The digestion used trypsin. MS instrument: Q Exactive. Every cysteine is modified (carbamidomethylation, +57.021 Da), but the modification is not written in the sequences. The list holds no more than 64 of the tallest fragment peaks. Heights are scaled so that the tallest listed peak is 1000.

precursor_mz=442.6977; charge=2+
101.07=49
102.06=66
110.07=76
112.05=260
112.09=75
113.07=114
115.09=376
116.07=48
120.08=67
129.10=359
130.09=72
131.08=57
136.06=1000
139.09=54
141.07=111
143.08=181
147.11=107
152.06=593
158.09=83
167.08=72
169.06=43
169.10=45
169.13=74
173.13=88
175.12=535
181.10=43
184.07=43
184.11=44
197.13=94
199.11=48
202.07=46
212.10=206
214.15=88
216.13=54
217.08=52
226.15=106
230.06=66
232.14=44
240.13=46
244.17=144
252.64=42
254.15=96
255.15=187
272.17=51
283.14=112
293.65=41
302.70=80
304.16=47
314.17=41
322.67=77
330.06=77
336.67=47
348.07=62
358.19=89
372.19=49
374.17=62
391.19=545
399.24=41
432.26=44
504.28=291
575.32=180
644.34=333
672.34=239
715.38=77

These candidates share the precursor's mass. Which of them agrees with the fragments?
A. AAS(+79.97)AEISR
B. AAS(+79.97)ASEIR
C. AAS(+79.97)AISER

C.

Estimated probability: 99%
Peak annotations: 102.06 -> E immonium; 112.09 -> R-NH3 immonium; 115.09 -> a2; 143.08 -> b2; 158.09 -> y1-NH3; 175.12 -> y1; 212.10 -> b3-H3PO4; 252.64 -> y4^2+; 283.14 -> b4-H3PO4; 304.16 -> y2; 322.67 -> y6-H3PO4^2+; 358.19 -> y7-H3PO4^2+; 374.17 -> y3-NH3; 391.19 -> y3; 504.28 -> y4; 575.32 -> y5; 644.34 -> y6-H3PO4; 715.38 -> y7-H3PO4